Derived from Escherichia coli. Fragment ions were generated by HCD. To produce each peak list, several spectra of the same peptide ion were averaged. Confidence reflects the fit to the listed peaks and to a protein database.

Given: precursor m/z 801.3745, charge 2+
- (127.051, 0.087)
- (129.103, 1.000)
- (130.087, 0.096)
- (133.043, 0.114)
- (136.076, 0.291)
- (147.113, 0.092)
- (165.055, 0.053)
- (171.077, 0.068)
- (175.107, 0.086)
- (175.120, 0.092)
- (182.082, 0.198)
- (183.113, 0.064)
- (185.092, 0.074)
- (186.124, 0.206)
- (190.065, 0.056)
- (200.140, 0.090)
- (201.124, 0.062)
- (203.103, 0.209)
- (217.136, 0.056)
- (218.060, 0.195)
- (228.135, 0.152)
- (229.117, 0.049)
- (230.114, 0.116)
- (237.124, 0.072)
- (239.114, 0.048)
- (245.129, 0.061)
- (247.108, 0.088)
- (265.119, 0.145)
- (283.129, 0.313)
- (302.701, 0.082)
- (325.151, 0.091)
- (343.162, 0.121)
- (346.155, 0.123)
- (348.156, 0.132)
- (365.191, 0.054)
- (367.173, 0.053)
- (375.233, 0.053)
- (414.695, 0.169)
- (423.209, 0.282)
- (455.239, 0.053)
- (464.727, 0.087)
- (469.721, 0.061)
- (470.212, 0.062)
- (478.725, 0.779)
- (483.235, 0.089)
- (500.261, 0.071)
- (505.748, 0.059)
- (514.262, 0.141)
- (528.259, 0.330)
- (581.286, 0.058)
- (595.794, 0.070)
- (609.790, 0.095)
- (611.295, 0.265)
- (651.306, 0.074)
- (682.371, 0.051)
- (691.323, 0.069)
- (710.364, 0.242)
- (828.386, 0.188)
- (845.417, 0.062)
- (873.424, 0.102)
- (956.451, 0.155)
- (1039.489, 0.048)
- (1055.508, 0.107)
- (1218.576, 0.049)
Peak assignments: 478.725 -> b8 2+, 528.259 -> b9 2+, 283.129 -> y2, 136.076 -> immonium Y, 611.295 -> internal PFTHQ, 710.364 -> internal PFTHQV, 203.103 -> internal TT, 186.124 -> internal GK, 182.082 -> y1, 218.060 -> b2, 828.386 -> b7, 414.695 -> b7 2+, 956.451 -> b8, 228.135 -> internal QV, 265.119 -> y2-H2O, 346.155 -> b3, 133.043 -> a1, 1055.508 -> b9, 609.790 -> b10 2+, 200.140 -> internal QV-CO, 483.235 -> internal PFTH, 175.107 -> internal TT-CO, 185.092 -> internal TT-H2O, 651.306 -> b11-H2O 2+, 691.323 -> b6, 470.212 -> b8-NH3 2+, 245.129 -> internal PF, 469.721 -> b8-H2O 2+, 190.065 -> a2, 217.136 -> internal PF-CO, 365.191 -> internal HQV, 367.173 -> internal THQ, 1218.576 -> b10, 239.114 -> internal TH
Likeliest peptide: C[Carbamidomethyl]GKPFTHQVYTTY
Confidence: secure, 99%
Mods: carbamidomethylation on C1
Share of listed intensity explained: 60%
Protein match: Large ribosomal RNA subunit accumulation protein YceD (yceD, P0AB28)
Residues the ladder does not order: C1-G2, P4-T6